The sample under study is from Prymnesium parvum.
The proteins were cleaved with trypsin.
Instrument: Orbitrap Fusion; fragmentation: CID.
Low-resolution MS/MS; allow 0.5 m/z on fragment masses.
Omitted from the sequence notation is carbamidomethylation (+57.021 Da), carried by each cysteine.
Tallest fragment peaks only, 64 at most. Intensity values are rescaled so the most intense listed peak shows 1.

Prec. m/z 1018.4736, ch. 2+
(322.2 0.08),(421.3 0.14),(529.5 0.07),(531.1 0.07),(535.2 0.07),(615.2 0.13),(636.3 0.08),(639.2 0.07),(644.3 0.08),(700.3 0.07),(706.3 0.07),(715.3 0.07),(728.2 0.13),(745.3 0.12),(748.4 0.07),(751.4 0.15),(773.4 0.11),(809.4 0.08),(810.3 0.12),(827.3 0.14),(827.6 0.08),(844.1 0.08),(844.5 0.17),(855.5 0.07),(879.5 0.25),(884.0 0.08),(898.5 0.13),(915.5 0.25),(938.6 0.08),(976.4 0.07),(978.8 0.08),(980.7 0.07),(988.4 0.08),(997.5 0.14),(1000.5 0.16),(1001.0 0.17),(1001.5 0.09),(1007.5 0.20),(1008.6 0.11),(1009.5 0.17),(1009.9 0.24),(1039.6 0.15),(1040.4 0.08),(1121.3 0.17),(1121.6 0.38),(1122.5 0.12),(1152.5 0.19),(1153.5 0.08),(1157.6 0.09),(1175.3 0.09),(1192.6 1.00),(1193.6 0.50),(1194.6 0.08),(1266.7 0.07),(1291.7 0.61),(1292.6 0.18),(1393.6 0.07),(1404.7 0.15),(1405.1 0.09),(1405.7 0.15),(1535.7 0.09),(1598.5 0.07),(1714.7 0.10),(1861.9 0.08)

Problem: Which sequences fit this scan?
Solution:
  AEANDMLVANQQDTNVFR: 99%

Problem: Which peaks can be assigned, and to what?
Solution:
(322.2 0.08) y2,(421.3 0.14) y3,(529.5 0.07) unknown,(531.1 0.07) unknown,(535.2 0.07) unknown,(615.2 0.13) b6-NH3,(636.3 0.08) y5,(639.2 0.07) unknown,(644.3 0.08) unknown,(700.3 0.07) unknown,(706.3 0.07) unknown,(715.3 0.07) unknown,(728.2 0.13) b7-NH3,(745.3 0.12) b7,(748.4 0.07) unknown,(751.4 0.15) y6,(773.4 0.11) unknown,(809.4 0.08) unknown,(810.3 0.12) unknown,(827.3 0.14) b8-NH3,(827.6 0.08) unknown,(844.1 0.08) unknown,(844.5 0.17) b8,(855.5 0.07) unknown,(879.5 0.25) y7,(884.0 0.08) unknown,(898.5 0.13) b9-NH3,(915.5 0.25) b9,(938.6 0.08) unknown,(976.4 0.07) unknown,(978.8 0.08) unknown,(980.7 0.07) unknown,(988.4 0.08) unknown,(997.5 0.14) unknown,(1000.5 0.16) unknown,(1001.0 0.17) unknown,(1001.5 0.09) unknown,(1007.5 0.20) y8,(1008.6 0.11) y8 M+1,(1009.5 0.17) p-H2O^2+,(1009.9 0.24) unknown,(1039.6 0.15) unknown,(1040.4 0.08) unknown,(1121.3 0.17) unknown,(1121.6 0.38) y9,(1122.5 0.12) y9 M+1,(1152.5 0.19) unknown,(1153.5 0.08) unknown,(1157.6 0.09) b11,(1175.3 0.09) unknown,(1192.6 1.00) y10,(1193.6 0.50) y10 M+1,(1194.6 0.08) unknown,(1266.7 0.07) unknown,(1291.7 0.61) y11,(1292.6 0.18) y11 M+1,(1393.6 0.07) unknown,(1404.7 0.15) y12,(1405.1 0.09) unknown,(1405.7 0.15) unknown,(1535.7 0.09) y13,(1598.5 0.07) unknown,(1714.7 0.10) b16,(1861.9 0.08) b17

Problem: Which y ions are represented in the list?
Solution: y2, y3, y5, y6, y7, y8, y9, y10, y11, y12 and y13.